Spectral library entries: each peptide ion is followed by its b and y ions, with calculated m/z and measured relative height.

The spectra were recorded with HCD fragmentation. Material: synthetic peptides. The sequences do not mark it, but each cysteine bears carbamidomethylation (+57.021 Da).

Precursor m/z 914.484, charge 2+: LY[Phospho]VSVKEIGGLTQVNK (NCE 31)
147.113;28 "y1"
261.156;50 "y2"
357.121;100 "b2"
360.224;32 "y3"
456.189;63 "b3"
488.283;11 "y4"
543.221;43 "b4"
589.330;35 "y5"
642.290;11 "b5"
759.436;29 "y7"
816.457;63 "y8"
899.427;29 "b7"
929.541;32 "y9"
1012.511;29 "b8"
1058.584;56 "y10"
1186.679;75 "y11"
1285.747;10 "y12"
1372.779;11 "y13"

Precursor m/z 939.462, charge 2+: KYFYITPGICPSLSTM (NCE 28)
150.058;23 "y1"
251.106;42 "y2"
292.166;7 "b2"
338.138;12 "y3"
439.234;12 "b3"
602.297;13 "b4"
622.313;18 "b10 2+"
635.307;79 "y6"
714.355;9 "b12 2+"
715.381;95 "b5"
795.338;47 "y7"
816.429;100 "b6"
970.503;8 "b8"
1062.496;95 "y10"
1083.587;69 "b9"
1163.543;40 "y11"
1243.618;65 "b10"
1427.703;8 "b12"
1540.787;8 "b13"

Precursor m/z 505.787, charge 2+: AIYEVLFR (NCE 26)
175.119;4 "y1"
185.128;23 "b2"
322.187;8 "y2"
348.192;5 "b3"
413.727;16 "y6 2+"
435.271;17 "y3"
477.234;4 "b4"
534.340;38 "y4"
576.303;2 "b5"
663.382;32 "y5"
826.446;100 "y6"

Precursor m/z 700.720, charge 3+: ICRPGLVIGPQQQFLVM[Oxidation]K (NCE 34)
147.113;19 "y1"
274.122;4 "b2"
292.652;1 "b5 2+"
294.148;43 "y2"
349.194;8 "b6 2+"
393.217;24 "y3"
398.729;14 "b7 2+"
430.223;21 "b3"
455.271;3 "b8 2+"
483.781;4 "b9 2+"
506.301;18 "y4"
567.802;16 "y9 2+"
584.297;9 "b5"
596.313;5 "y10 2+"
653.369;20 "y5"
660.366;2 "b12 2+"
697.381;52 "b6"
724.396;2 "b13 2+"
781.428;14 "y6"
796.450;100 "b7"
854.472;6 "b15 2+"
909.534;47 "b8"
966.555;50 "b9"
1037.545;4 "y8"
1134.598;7 "y9"
1191.619;16 "y10"
1304.703;2 "y11"

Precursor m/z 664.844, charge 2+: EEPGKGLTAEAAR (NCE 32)
175.119;3 "y1"
259.092;5 "b2"
317.193;4 "y3"
446.236;2 "y4"
458.764;10 "y9 2+"
487.275;7 "y10 2+"
517.273;6 "y5"
535.801;100 "y11 2+"
600.323;2 "y12 2+"
618.321;15 "y6"
731.405;7 "y7"
788.426;43 "y8"
916.521;5 "y9"
973.543;8 "y10"
1070.595;14 "y11"

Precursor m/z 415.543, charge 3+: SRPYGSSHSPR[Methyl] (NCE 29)
189.135;21 "y1"
244.140;9 "b2"
255.643;54 "y4 2+"
281.143;7 "b5 2+"
286.187;45 "y2"
299.159;6 "y5 2+"
373.219;100 "y3"
436.704;16 "b8 2+"
480.220;16 "b9 2+"
501.244;17 "y9 2+"
510.278;40 "y4"
561.278;32 "b5"
579.294;5 "y10 2+"
597.310;9 "y5"
648.310;27 "b6"
735.342;58 "b7"
741.364;9 "y7"

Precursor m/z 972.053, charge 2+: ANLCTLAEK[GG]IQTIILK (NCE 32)
147.113;18 "y1"
186.087;80 "b2"
260.197;46 "y2"
299.171;55 "b3"
373.281;34 "y3"
459.202;11 "b4"
486.365;10 "y4"
560.250;10 "b5"
587.413;26 "y5"
673.334;17 "b6"
715.471;38 "y6"
744.371;10 "b7"
822.971;14 "y13 2+"
828.555;43 "y7"
873.413;8 "b8"
879.513;12 "y14 2+"
1070.693;37 "y8"
1115.551;8 "b9"
1199.736;70 "y9"
1228.635;8 "b10"
1270.773;100 "y10"
1383.857;48 "y11"
1484.905;50 "y12"
1644.935;19 "y13"

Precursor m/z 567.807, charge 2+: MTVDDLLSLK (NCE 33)
147.113;19 "y1"
233.095;37 "b2"
260.197;8 "y2"
347.229;28 "y3"
460.313;13 "y4"
573.397;19 "y5"
688.424;23 "y6"
803.451;77 "y7"
902.519;100 "y8"
1003.567;60 "y9"

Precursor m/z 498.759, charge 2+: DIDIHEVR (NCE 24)
175.119;10 "y1"
229.118;33 "b2"
270.648;17 "y4 2+"
274.187;29 "y2"
327.190;39 "y5 2+"
344.145;69 "b3"
384.704;100 "y6 2+"
403.230;27 "y3"
441.246;41 "y7 2+"
457.229;7 "b4"
540.289;98 "y4"
594.288;11 "b5"
653.373;27 "y5"
723.331;15 "b6"
768.400;91 "y6"
822.399;4 "b7"

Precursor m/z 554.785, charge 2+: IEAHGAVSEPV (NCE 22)
215.139;100 "y2"
344.182;2 "y3"
431.214;2 "y4"
447.719;3 "b9 2+"
451.230;1 "b4"
496.246;16 "b10 2+"
579.289;3 "b6"
678.357;9 "b7"
765.389;4 "b8"
866.437;2 "y9"
894.432;60 "b9"

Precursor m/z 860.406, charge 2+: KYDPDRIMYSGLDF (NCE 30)
166.086;18 "y1"
281.113;51 "y2"
292.166;12 "b2"
407.193;86 "b3"
591.784;8 "b9 2+"
619.272;14 "b5"
635.300;15 "b10 2+"
663.811;29 "b11 2+"
720.353;45 "b12 2+"
777.867;94 "b13 2+"
888.457;9 "b7"
1019.498;22 "b8"
1101.540;11 "y9"
1182.561;25 "b9"
1313.620;100 "y11"
1326.615;23 "b11"
1428.646;25 "y12"
1439.699;9 "b12"
1591.710;20 "y13"

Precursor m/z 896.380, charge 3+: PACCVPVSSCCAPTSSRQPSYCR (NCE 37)
169.097;10 "b2"
175.119;11 "y1"
329.128;28 "b3"
335.150;3 "y2"
489.158;16 "b4"
498.213;3 "y3"
588.227;4 "b5"
669.815;3 "y11 2+"
682.298;7 "y5"
705.333;3 "y12 2+"
785.348;3 "y13 2+"
810.356;3 "y6"
908.880;4 "y15 2+"
952.396;8 "y16 2+"
1001.930;4 "y17 2+"
1050.456;100 "y18 2+"
1051.947;18 "b19 2+"
1099.991;9 "y19 2+"
1180.006;6 "y20 2+"
1260.021;5 "y21 2+"
1295.540;3 "y22 2+"

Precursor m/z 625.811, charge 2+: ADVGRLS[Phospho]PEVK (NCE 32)
147.113;88 "y1"
187.071;13 "b2"
246.181;100 "y2"
286.140;3 "b3"
375.224;5 "y3"
454.734;5 "y7 2+"
472.277;59 "y4"
483.244;4 "y8 2+"
499.262;17 "b5"
532.779;36 "y9 2+"
612.346;13 "b6"
639.275;3 "y5"
779.345;3 "b7"
908.460;36 "y7"
1005.440;37 "b9"
1104.509;15 "b10"